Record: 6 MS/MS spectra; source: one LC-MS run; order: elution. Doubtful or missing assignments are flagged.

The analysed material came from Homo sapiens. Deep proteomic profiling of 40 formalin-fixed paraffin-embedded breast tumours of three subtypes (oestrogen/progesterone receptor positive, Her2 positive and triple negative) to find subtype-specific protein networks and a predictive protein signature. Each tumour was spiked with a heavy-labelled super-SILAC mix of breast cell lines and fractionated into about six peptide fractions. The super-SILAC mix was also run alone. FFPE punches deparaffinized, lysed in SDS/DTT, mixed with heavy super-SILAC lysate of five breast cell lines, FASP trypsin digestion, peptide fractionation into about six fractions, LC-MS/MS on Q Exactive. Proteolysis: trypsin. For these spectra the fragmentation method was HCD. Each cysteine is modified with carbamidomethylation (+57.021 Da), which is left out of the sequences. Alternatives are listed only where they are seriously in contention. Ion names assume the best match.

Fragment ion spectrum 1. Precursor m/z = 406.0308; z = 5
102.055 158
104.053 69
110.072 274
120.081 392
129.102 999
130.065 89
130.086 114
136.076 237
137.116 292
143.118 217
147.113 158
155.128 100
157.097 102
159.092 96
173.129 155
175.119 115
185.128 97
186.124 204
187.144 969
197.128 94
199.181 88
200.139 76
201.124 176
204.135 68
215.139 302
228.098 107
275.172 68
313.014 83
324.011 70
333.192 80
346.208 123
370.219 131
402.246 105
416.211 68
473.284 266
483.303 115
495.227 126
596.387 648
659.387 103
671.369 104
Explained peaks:
ion	m/z
imm. E	102.055
imm. H	110.072
imm. F	120.081
y1-H2O	129.102
y1-NH3	130.086
y1	147.113
y2-H2O	186.124
y2	204.135
y3	275.172
y4	346.208
y7	659.387
y13(2+)	671.369
Plausible peptides:
1) TGVELGKPTHFTVNAKAAGK [0.90]
Formula: C90H148N26O27

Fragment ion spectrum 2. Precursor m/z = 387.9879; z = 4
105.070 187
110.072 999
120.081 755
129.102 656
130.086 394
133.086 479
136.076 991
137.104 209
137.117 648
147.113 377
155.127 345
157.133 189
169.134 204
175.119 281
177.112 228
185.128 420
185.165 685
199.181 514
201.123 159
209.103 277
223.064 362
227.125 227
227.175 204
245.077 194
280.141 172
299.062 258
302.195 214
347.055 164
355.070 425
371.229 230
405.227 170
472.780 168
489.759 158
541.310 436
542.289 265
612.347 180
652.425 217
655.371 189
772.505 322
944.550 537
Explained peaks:
ion	m/z
imm. H	110.072
y1-H2O	129.102
y1-NH3	130.086
y1	147.113
a2	185.165
internal AAH	280.141
y9(2+)	472.780
y10(2+)	541.310
y12(2+)	612.347
y7	772.505
y9	944.550
Plausible peptides:
1) VLIAAHGN(deam)SLRGIVK [0.90]
Formula: C69H121N21O19

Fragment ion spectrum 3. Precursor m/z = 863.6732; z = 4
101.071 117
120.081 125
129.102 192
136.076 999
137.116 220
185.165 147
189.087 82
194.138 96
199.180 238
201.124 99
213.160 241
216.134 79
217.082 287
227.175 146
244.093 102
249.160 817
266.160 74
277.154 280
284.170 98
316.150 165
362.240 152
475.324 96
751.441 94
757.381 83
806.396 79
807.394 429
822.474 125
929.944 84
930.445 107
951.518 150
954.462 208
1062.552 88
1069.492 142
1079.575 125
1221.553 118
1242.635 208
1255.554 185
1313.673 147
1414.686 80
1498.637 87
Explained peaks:
ion	m/z
imm. Q	101.071
imm. F	120.081
y1-H2O	129.102
imm. Y	136.076
internal SE-CO	189.087
internal LS	201.124
internal SK	216.134
internal SE	217.082
a2	249.160
b2	277.154
internal SEV	316.150
y3	362.240
y4	475.324
y6	751.441
b8	807.394
y7	822.474
y16(2+)	929.944
y25(3+)	930.445
y8	951.518
y9-NH3	1062.552
y9	1079.575
y10	1242.635
y11	1313.673
Plausible peptides:
1) YLSEVASGDNKQTTVSN(deam)SQQAYQEAFEISKK [0.35]
2) YLSEVASGDNKQTTVSNSQ(deam)QAYQEAFEISKK [0.25]
3) YLSEVASGDNKQTTVSNSQQ(deam)AYQEAFEISKK [0.20]
Too few site-determining ions to place the modification firmly.

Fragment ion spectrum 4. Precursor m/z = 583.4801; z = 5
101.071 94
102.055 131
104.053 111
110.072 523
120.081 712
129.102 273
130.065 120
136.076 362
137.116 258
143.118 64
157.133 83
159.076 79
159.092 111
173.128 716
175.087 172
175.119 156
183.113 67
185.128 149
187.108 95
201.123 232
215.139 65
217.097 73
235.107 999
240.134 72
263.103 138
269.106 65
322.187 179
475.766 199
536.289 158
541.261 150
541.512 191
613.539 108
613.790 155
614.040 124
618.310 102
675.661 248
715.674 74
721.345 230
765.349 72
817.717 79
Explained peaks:
ion	m/z
imm. Q	101.071
imm. E	102.055
imm. M	104.053
imm. H	110.072
imm. F	120.081
internal SA	159.076
internal TV-CO	173.128
y1	175.119
internal TV-H2O	183.113
internal VS	187.108
internal TV	201.123
a2	235.107
b2	263.103
internal MH	269.106
y2	322.187
y7(2+)	475.766
y12(3+)	536.289
y14(3+)	618.310
y16(3+)	675.661
y17(3+)	721.345
y20(3+)	817.717
Plausible peptides:
1) DFTVSAMHGDMDQKERDVIMREFR [0.90]
Formula: C122H193N37O40S3

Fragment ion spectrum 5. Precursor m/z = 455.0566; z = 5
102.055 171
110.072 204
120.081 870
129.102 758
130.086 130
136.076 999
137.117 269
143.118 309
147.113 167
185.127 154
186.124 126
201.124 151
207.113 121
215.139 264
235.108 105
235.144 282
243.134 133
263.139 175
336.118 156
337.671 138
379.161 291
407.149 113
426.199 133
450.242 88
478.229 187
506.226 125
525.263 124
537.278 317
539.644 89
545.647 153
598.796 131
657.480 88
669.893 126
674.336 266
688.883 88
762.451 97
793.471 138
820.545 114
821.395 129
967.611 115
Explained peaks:
ion	m/z
imm. E	102.055
imm. F	120.081
y1-H2O	129.102
y1-NH3	130.086
imm. Y	136.076
y1	147.113
internal DGY	336.118
a5	478.229
b5	506.226
y5	657.480
y10(2+)	669.893
y12(2+)	762.451
y6	820.545
y7	967.611
Plausible peptides:
1) ADGYVLEGKELEFYLRKIK [0.90]
Formula: C106H167N25O30

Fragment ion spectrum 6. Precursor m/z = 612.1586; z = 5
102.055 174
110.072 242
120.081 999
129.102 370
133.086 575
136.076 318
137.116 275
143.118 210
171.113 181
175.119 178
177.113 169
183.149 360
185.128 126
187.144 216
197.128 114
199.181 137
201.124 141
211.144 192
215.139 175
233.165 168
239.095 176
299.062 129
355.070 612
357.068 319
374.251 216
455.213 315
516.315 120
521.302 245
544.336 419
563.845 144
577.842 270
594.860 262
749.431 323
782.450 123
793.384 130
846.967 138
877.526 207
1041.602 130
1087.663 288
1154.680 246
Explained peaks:
ion	m/z
imm. E	102.055
imm. F	120.081
y1	175.119
b3-H2O(2+)	177.113
internal IP-CO	183.149
internal IT-CO	187.144
internal IT-H2O	197.128
internal IP	211.144
internal IT	215.139
y3	374.251
internal PIED	455.213
b9(2+)	521.302
y9(2+)	544.336
b10(2+)	577.842
y10(2+)	594.860
y6	749.431
y13(2+)	782.450
y14(2+)	846.967
y7	877.526
b9	1041.602
y9	1087.663
b10	1154.680
Plausible peptides:
1) KLEKATQELIPIEDFITPLKFLDKAR [0.90]
Formula: C142H234N34O40